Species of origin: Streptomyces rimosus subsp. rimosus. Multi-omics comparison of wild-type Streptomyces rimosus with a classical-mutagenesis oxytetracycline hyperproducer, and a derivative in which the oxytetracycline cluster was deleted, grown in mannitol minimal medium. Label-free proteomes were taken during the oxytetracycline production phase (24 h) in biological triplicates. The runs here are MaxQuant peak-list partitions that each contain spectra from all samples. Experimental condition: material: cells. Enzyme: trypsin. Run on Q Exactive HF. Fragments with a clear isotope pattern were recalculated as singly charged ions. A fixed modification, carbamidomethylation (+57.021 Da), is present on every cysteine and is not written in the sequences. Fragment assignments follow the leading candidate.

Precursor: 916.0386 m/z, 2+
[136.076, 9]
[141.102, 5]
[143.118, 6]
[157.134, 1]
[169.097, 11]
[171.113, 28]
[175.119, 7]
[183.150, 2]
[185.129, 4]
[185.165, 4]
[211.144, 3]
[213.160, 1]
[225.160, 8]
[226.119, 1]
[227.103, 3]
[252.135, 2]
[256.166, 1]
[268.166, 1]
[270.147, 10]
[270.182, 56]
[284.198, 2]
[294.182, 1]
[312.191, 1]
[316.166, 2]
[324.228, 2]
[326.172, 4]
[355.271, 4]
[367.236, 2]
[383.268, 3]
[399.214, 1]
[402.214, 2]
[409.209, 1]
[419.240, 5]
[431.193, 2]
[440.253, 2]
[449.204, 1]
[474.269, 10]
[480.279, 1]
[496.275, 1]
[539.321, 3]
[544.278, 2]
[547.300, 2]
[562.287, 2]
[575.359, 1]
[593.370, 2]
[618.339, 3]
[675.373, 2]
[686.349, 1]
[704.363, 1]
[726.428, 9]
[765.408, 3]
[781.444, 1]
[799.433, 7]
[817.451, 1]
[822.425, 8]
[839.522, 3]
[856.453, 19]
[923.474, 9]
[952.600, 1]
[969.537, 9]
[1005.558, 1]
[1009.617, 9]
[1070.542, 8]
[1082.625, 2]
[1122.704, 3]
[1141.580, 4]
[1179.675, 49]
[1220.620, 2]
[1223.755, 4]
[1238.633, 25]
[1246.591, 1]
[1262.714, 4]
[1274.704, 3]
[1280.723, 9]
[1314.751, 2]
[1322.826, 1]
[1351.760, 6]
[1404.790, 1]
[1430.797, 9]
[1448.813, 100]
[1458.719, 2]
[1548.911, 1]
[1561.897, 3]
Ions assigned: y1 +R at 175.12, y4 +LAD at 474.27, y7 +PLD at 799.43, y8 +G at 856.45, y9 +L at 969.54, y10 +L at 1082.63, y11 +P at 1179.68, y12 +T at 1280.72, y13 +A at 1351.76, y14 +P at 1448.81, y15 +I at 1561.90, b2 +AV at 171.11, b3 +V at 270.18, b4 +I at 383.27, y12-H2O at 1262.71, y14-H2O at 1430.80, a2 at 143.12, a4 at 355.27, internal-PA-CO at 141.10, internal-LA-CO at 157.13, internal-PA at 169.10, internal-IP-CO at 183.15, internal-LA at 185.13, internal-VI-CO at 185.17, internal-IP at 211.14, internal-VI at 213.16, internal-PAT-H2O at 252.14, internal-LGP at 268.17, internal-PAT at 270.15, internal-LLG at 284.20, internal-TPL-H2O at 294.18, internal-TPL at 312.19, internal-PLL at 324.23, internal-PLD at 326.17, internal-PATPLL at 593.37
Possible peptides:
- AVVIPATPLLGPLDLADR, very strong, 99%
Modifications: none | Precursor error: +0.6 ppm | Backbone bonds with an ion: 12 of 17 | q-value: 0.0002 | Species: Streptomyces rimosus | Residues the ladder does not order: A1-V2, P12-D14, L15-D17